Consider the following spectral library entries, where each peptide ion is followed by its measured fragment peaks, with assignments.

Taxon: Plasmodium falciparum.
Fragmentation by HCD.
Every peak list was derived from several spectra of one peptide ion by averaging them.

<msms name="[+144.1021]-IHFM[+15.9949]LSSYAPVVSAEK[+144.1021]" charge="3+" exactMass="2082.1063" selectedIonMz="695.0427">
<mz_array>110.071 129.102 136.076 141.102 145.109 169.097 169.134 173.129 175.119 197.129 201.123 217.097 228.182 238.119 258.193 271.664 289.209 291.215 296.197 315.134 344.681 345.182 387.727 395.253 401.724 402.249 404.299 420.258 436.234 437.263 445.241 454.274 470.746 479.751 488.756 491.295 514.327 542.321 547.287 556.289 561.283 570.289 576.326 578.328 605.807 625.359 659.389 677.396 689.357 774.447 776.465 802.440 873.518 876.489 889.474 894.499 940.484 958.495 976.506 1111.573 1121.557 1210.604</mz_array>
<intensity_array>12 10 48 3 19 5 34 2 13 28 4 2 5 3 4 11 6 65 5 2 2 46 9 18 21 18 5 28 13 3 10 2 21 16 6 37 5 15 4 7 8 4 3 100 4 10 5 75 26 4 14 12 50 4 5 2 8 15 6 2 5 6</intensity_array>
<label>"immonium H" "" "immonium Y" "internal AP-CO" "tag ion" "internal AP" "internal PV-CO" "internal LS-CO" "" "internal PV" "internal LS" "" "" "" "b1" "b3²⁺" "" "y1" "internal PVV" "" "" "b4²⁺" "" "b2" "b5²⁺" "y2-H2O" "" "y2" "b6-H2O²⁺" "y7²⁺" "b6²⁺" "internal PVVSA" "" "b7-H2O²⁺" "b7²⁺" "y3" "a3" "b3" "" "" "" "b8²⁺" "" "y4" "b9²⁺" "b4-CH4SO" "y5-H2O" "y5" "b4" "a5" "y6" "b5" "y7" "" "b6" "" "" "b7-H2O" "b7" "" "b8-H2O" "b9"</label>
</msms>
Assignment confidence: firm

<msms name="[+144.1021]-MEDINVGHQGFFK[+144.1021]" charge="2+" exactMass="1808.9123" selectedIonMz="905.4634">
<mz_array>110.072 127.087 136.076 143.102 143.109 145.108 167.093 175.119 195.088 228.134 248.156 289.211 291.216 311.172 348.237 377.198 404.299 405.194 422.219 438.284 479.279 502.210 518.218 519.221 520.220 521.287 522.219 527.236 571.361 584.782 585.353 605.307 613.292 633.305 642.374 645.859 672.830 674.306 702.326 719.353 729.336 740.351 747.348 752.421 753.408 770.433 818.421 846.414 863.516 896.465 896.955 903.436 907.493 964.513 1012.502 1040.495 1063.582 1073.568 1168.551 1177.625</mz_array>
<intensity_array>13 1 6 2 1 16 2 4 2 3 5 2 38 9 10 2 3 9 3 32 14 2 3 3 100 2 3 3 2 3 10 4 4 25 38 2 2 3 2 4 2 2 38 5 16 16 3 15 19 3 9 9 12 30 3 4 7 2 2 9</intensity_array>
<label>"immonium H" "" "" "" "" "tag ion" "internal GH-CO" "" "internal GH" "internal IN" "a1" "" "y1" "" "" "a2" "" "b2" "internal VGHQ" "y2" "" "b3-H2O" "" "" "b3" "" "" "" "" "b9²⁺" "y3" "a4" "b10²⁺" "b4" "y4" "y10²⁺" "" "" "" "a5" "b5-H2O" "" "b5" "" "y5-NH3" "y5" "a6" "b6" "" "precursor-H2O²⁺" "precursor-NH3²⁺" "b7" "y6" "y7" "a8" "b8" "y8" "" "b9" "y9"</label>
</msms>
Assignment confidence: firm

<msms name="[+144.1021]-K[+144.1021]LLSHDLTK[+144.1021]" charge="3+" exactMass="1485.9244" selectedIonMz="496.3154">
<mz_array>145.109 163.120 195.159 209.156 258.193 291.215 303.178 348.237 379.220 388.720 390.284 392.263 401.274 404.299 410.282 416.262 417.741 419.310 420.289 425.281 439.289 441.802 459.814 465.323 474.329 475.305 475.779 487.318 488.295 488.764 488.805 490.313 491.800 505.347 529.351 530.389 532.323 532.394 544.359 562.368 564.332 571.842 580.848 601.380 603.431 615.359 620.375 624.363 643.474 657.441 671.398 671.910 690.464 692.419 712.497 716.443 733.469 762.464 803.548 805.502 829.528 846.549 847.542 849.503</mz_array>
<intensity_array>8 2 2 2 2 21 2 3 2 2 4 10 2 3 5 2 3 4 4 3 9 2 2 5 100 39 8 17 6 2 2 5 17 12 2 2 2 3 2 2 3 2 5 2 3 3 12 6 3 2 4 5 16 3 5 3 4 2 11 4 2 3 2 2</intensity_array>
<label>"tag ion" "" "" "b1²⁺" "" "y1" "" "" "y5²⁺" "" "" "y2" "" "" "" "" "" "" "" "b5-H2O²⁺" "" "" "" "" "" "" "" "" "" "" "" "precursor-H2O³⁺" "b6²⁺" "y3" "" "b2" "" "" "" "" "" "" "" "" "" "" "y4" "" "b3" "" "" "" "" "" "b4-H2O" "" "" "" "" "" "" "" "" ""</label>
</msms>
Assignment confidence: firm